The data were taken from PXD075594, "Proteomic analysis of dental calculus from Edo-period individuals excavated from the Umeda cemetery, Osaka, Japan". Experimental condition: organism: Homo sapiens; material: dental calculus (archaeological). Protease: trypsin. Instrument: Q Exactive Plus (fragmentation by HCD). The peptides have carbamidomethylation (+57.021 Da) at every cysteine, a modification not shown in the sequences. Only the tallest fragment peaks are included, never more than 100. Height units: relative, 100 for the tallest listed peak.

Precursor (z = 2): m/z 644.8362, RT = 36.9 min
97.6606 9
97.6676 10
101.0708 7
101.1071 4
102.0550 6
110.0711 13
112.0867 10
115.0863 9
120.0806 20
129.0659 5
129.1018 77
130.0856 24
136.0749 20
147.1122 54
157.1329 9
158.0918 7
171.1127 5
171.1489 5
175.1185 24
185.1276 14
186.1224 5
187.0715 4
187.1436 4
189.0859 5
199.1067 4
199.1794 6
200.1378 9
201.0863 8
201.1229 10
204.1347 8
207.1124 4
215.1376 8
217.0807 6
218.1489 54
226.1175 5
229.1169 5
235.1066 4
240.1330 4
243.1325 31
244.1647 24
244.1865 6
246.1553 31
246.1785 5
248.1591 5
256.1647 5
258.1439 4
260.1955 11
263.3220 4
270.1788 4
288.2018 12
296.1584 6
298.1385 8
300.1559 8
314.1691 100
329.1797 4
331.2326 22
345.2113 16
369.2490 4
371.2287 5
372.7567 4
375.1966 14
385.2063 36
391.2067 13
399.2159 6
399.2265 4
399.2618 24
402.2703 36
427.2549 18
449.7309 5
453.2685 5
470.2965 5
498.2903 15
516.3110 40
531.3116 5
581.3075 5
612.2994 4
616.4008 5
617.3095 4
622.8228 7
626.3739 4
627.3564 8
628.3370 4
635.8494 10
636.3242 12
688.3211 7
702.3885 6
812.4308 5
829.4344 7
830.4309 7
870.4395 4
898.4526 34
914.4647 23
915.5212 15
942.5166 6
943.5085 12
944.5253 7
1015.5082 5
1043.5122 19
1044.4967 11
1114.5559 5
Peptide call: FSRPITPDEAR (confidence 98%)
Mods: none | Formula: C56H89N17O18 | Explained intensity: 20% | Bond coverage: 7 of 10 | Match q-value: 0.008 | Residues the ladder does not order: F1-S2, P4-I5, P7-D8
Fragment ions:
| m/z | ion |
|---|---|
| 175.1185 | y1 |
| 246.1553 | y2 |
| 375.1966 | y3 |
| 688.3211 | y6 |
| 898.4526 | y8 |
| 449.7309 | y8²⁺ |
| 235.1066 | b2 |
| 391.2067 | b3 |
| 702.3885 | b6 |
| 914.4647 | b8 |
| 1043.5122 | b9 |
| 1114.5559 | b10 |
| 158.0918 | y1-NH3 |
| 207.1124 | a2 |
| 1015.5082 | a9 |
| 636.3242 | p-NH3²⁺ |
| 102.0550 | E immonium |
| 112.0867 | R-NH3 immonium |
| 120.0806 | F immonium |